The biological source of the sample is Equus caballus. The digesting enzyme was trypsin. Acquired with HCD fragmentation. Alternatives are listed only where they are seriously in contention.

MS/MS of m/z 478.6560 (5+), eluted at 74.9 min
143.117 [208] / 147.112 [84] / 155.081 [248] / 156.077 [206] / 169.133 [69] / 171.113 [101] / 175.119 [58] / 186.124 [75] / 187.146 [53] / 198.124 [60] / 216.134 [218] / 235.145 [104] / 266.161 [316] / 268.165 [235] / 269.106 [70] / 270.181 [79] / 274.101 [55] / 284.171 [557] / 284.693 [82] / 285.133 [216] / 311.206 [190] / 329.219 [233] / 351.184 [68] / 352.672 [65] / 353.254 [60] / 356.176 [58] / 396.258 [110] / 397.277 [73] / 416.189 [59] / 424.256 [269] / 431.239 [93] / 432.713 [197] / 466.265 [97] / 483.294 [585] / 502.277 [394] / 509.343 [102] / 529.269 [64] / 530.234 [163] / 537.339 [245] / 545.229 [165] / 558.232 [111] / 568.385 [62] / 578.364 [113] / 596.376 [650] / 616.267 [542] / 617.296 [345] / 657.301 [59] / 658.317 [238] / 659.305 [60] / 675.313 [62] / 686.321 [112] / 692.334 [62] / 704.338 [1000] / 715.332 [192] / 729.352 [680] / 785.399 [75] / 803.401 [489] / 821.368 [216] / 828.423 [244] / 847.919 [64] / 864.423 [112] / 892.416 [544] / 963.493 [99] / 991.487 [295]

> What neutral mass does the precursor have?
First m/z − 1.00728, then × 5: 2388.244 Da.

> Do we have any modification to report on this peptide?
No.

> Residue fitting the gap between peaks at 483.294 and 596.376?
The residue mass of leucine or isoleucine (L/I) is 113.084, which matches the gap of 113.082.

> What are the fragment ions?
{"143.117": "GI-CO internal", "147.112": "y1", "155.081": "PG internal", "171.113": "GI internal", "198.124": "b2-H2O", "216.134": "b2", "266.161": "y2-H2O", "268.165": "LPG internal", "270.181": "GIV internal", "274.101": "SDA internal", "284.171": "y2", "285.133": "FH internal", "311.206": "b3-H2O", "329.219": "b3", "352.672": "y6 2+", "396.258": "KLPG internal", "416.189": "GRSD internal", "431.239": "y3", "466.265": "b5-NH3", "483.294": "b5", "502.277": "y4", "568.385": "a6", "578.364": "b6-H2O", "596.376": "b6", "617.296": "y5", "686.321": "y6-H2O", "704.338": "y6", "785.399": "y7-H2O", "803.401": "y7", "847.919": "y15 2+"}

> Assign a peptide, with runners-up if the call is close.
SKLPGIVAEGRSDLYVSDAFHK (very strong)

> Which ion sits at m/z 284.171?
m/z 284.171 is y2: the last 2 residues (HK), charge 1+.

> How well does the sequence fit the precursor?
Using the theoretical m/z of 478.6560, one obtains an error of -0.1 ppm.

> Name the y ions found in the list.
y1, y2, y3, y4, y5, y6, y7 and y15.